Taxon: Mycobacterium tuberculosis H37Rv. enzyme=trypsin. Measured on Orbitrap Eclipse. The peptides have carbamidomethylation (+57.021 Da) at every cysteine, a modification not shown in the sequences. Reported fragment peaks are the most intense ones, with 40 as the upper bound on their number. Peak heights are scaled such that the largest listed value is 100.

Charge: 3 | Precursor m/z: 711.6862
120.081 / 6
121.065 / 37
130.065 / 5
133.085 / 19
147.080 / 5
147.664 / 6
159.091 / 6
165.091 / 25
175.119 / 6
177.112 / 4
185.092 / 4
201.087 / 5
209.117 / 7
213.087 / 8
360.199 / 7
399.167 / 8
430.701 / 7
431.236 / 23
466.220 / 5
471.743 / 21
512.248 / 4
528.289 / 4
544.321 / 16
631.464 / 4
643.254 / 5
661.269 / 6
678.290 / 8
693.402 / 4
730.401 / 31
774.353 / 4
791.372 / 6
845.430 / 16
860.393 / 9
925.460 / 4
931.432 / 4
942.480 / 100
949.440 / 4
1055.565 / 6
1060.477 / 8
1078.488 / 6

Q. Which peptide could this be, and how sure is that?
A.
- QWDTFLSAELPDWLAANR - almost certain

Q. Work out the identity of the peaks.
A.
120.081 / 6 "Imm-F"
121.065 / 37 "unassigned"
130.065 / 5 "unassigned"
133.085 / 19 "unassigned"
147.080 / 5 "unassigned"
147.664 / 6 "unassigned"
159.091 / 6 "Imm-W"
165.091 / 25 "unassigned"
175.119 / 6 "y1"
177.112 / 4 "unassigned"
185.092 / 4 "int(PD-CO)"
201.087 / 5 "int(AE)"
209.117 / 7 "unassigned"
213.087 / 8 "int(PD)"
360.199 / 7 "y3"
399.167 / 8 "int(PDW)"
430.701 / 7 "unassigned"
431.236 / 23 "y4"
466.220 / 5 "unassigned"
471.743 / 21 "y8²⁺"
512.248 / 4 "int(LPDW)"
528.289 / 4 "y9²⁺"
544.321 / 16 "y5"
631.464 / 4 "unassigned"
643.254 / 5 "unassigned"
661.269 / 6 "b5-NH3"
678.290 / 8 "b5"
693.402 / 4 "unassigned"
730.401 / 31 "y6"
774.353 / 4 "b6-NH3"
791.372 / 6 "b6"
845.430 / 16 "y7"
860.393 / 9 "b7-H2O"
925.460 / 4 "y8-NH3"
931.432 / 4 "b8-H2O"
942.480 / 100 "y8"
949.440 / 4 "b8"
1055.565 / 6 "y9"
1060.477 / 8 "b9-H2O"
1078.488 / 6 "b9"

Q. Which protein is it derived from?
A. MPT51/MPB51 antigen (mpt51, P9WQN7), residues 115 to 132.

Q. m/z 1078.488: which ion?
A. Identity of m/z 1078.488: b9 - the first 9 residues (QWDTFLSAE), charge 1+.

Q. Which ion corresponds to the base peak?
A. The ion y8 accounts for m/z 942.480: the last 8 residues (PDWLAANR), charge 1+.